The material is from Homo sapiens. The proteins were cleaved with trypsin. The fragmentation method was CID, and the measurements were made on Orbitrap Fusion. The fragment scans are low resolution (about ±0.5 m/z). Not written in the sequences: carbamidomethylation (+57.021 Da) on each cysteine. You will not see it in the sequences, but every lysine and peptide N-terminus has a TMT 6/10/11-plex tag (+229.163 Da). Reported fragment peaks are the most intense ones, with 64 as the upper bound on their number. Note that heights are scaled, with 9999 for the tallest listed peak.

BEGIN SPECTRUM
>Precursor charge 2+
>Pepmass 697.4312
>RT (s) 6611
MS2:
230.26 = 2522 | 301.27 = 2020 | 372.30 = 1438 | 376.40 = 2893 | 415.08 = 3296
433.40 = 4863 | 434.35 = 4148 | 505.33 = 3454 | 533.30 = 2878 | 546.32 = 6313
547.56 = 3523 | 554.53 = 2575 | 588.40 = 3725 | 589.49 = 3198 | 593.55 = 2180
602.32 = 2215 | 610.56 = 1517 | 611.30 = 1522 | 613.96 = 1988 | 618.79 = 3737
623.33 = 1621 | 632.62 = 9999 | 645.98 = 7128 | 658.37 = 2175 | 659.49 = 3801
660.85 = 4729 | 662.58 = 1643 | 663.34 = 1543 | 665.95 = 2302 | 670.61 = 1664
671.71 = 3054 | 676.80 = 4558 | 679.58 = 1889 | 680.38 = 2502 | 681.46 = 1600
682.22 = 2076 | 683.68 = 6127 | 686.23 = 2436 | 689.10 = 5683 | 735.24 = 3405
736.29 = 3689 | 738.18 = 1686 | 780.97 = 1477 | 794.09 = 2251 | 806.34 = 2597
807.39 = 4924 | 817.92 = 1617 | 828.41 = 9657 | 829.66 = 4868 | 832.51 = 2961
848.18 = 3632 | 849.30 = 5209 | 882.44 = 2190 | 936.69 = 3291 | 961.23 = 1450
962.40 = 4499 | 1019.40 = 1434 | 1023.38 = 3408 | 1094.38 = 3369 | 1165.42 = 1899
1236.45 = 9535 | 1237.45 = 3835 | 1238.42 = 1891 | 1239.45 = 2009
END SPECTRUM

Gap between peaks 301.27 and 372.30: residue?
The gap amounts to 71.03; the matching residue is alanine (A) at residue mass 71.04.

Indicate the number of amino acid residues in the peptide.
The peptide is 9 residues long.

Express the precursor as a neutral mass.
A neutral mass of 1392.848 Da follows from (m/z − 1.00728) × 2.

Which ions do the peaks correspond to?
y1 +K 376.40, y2 +G 433.40, y3 +L 546.32, y4 +I 659.49, y5 +F 806.34, b1 +A 301.27, b2 +A 372.30, b4 +SE 588.40, b5 +F 735.24

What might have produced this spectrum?
AASEFILGK
Conf.: 90%

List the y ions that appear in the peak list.
y1, y2, y3, y4 and y5.

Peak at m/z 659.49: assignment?
m/z 659.49, ion y4, the last 4 residues (ILGK), charge 1+.

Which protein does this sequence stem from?
Protein mono-ADP-ribosyltransferase PARP9 (PARP9, Q8IXQ6), residues 290 to 298.

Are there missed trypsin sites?
No missed sites.